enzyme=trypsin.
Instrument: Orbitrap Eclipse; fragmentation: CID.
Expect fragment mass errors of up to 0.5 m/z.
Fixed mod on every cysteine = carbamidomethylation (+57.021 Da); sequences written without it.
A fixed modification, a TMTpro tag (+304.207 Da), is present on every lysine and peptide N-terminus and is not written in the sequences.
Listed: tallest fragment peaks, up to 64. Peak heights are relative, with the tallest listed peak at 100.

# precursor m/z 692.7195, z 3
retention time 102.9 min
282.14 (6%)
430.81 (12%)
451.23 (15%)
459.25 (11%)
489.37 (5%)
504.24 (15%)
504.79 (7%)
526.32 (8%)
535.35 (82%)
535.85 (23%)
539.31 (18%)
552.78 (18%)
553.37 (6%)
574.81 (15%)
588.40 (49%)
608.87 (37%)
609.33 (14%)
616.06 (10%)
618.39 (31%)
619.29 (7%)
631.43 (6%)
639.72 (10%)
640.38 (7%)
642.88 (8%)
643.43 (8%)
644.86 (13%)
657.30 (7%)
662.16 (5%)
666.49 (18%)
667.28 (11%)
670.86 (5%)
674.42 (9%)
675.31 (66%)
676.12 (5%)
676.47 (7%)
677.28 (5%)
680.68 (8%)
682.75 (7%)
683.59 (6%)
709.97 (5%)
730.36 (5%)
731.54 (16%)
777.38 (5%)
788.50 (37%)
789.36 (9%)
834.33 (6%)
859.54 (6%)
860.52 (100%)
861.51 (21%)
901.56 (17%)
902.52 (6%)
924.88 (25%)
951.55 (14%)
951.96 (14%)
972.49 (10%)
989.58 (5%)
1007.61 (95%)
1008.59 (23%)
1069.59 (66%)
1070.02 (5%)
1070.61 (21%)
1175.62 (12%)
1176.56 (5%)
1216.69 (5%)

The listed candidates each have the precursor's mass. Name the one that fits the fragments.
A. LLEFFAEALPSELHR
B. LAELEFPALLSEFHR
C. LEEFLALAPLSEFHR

B, LAELEFPALLSEFHR. Matched ions (b and y): 2 for A, 19 for B and 9 for C.

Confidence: 0.99
Fragment assignments:
860.52 b5
1007.61 b6
535.35 y9^2
675.31 y5
1069.59 y9
588.40 y4 or b8^2
608.87 y10^2
788.50 y6
618.39 b3
1008.59 b6 isotope
861.51 b5 isotope
552.78 b7^2
901.56 y7
731.54 b4
451.23 y7^2
951.55 b14^2
644.86 b9^2
430.81 b5^2
1175.62 b8
459.25 y3
972.49 y8
789.36 y6 isotope
526.32 y9-18^2
619.29 b3 isotope
657.30 y5-18
902.52 y7 isotope
989.58 b6-18
676.12 y5 isotope
489.37 b2
1216.69 y10
1176.56 b8 isotope